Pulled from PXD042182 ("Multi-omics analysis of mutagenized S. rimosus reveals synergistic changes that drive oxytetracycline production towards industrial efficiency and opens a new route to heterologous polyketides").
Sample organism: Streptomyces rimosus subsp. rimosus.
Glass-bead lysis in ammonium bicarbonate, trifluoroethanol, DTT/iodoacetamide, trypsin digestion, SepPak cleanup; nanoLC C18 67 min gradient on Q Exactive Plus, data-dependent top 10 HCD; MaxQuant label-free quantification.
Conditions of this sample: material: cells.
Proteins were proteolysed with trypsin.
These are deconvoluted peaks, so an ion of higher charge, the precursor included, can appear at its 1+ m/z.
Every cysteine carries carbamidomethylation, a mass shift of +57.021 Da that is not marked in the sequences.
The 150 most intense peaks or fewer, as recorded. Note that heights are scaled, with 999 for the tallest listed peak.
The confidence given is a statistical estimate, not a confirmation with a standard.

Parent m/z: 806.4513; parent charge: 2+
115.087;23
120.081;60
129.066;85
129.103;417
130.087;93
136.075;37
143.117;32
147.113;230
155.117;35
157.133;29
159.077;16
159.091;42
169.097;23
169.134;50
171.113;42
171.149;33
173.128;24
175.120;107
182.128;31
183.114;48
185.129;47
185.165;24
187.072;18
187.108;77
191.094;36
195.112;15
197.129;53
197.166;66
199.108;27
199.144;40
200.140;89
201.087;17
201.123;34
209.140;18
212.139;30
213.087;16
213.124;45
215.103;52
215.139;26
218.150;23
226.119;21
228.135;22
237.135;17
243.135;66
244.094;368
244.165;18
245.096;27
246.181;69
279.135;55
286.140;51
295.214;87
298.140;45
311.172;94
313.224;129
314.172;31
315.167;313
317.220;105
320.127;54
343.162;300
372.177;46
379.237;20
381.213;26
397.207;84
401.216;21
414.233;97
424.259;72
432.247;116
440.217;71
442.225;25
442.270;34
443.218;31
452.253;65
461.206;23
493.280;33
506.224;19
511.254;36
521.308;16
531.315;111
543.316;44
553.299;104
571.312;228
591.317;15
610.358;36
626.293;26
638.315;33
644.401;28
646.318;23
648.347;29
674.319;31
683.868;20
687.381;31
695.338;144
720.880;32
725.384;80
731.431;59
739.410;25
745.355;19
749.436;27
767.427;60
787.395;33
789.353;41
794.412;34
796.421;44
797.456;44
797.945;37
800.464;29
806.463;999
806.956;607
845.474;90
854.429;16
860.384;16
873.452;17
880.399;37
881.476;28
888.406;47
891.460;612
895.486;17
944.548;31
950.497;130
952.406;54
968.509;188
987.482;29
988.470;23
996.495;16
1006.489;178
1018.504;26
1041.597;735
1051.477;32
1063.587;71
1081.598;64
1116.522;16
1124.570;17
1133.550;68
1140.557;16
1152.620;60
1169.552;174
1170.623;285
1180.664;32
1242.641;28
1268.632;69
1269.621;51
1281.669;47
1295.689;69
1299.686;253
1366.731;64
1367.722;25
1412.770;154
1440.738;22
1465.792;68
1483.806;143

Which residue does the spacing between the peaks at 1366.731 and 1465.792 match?
The gap amounts to 99.061; the matching residue is valine (V) at residue mass 99.068.

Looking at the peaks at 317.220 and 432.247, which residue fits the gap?
A difference of 115.027 is observed; it matches aspartate (D), residue mass 115.027.

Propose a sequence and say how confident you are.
{"KAIEEPVNSIVDAVK": "99%"}

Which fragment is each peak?
y1 (147.113), y2 (246.181), y3 (317.220), y4 (432.247), y5 (531.315), y6 (644.401), y7 (731.431), y8 (845.474), y9 (944.548), y10 (1041.597), y10++ (521.308), y12 (1299.686), y13 (1412.770), y14 (1483.806), b2 (200.140), b3 (313.224), b4 (442.270), b5 (571.312), b7 (767.427), b8 (881.476), b9 (968.509), b10 (1081.598), b11 (1180.664), b12 (1295.689), b12++ (648.347), b13 (1366.731), b13++ (683.868), b14 (1465.792), y1-H2O (129.103), y1-NH3 (130.087), y4-H2O (414.233), y11-H2O (1152.620), y12-H2O (1281.669), b2-H2O (182.128), b2-NH3 (183.114), b3-H2O (295.214), b4-H2O (424.259), b5-H2O (553.299), b9-H2O (950.497), b10-H2O (1063.587), a5 (543.316), prec-H2O++ (797.456), prec-NH3++ (797.945), internal-AV-CO (143.117), internal-AI-CO (157.133), internal-DA-CO (159.077), internal-PV-CO (169.134), internal-AV (171.113), internal-SI-CO (173.128), internal-AI (185.129), internal-DA (187.072), internal-VD-CO (187.108), internal-PV (197.129), internal-SI (201.123), internal-VD (215.103), internal-IE-CO (215.139), internal-IE (243.135), internal-VDA (286.140), internal-PVN (311.172), internal-AIE (314.172), internal-NSI (315.167), internal-IEE (372.177), internal-EPVN (440.217), internal-AIEE (443.218), internal-PVNSIV (610.358)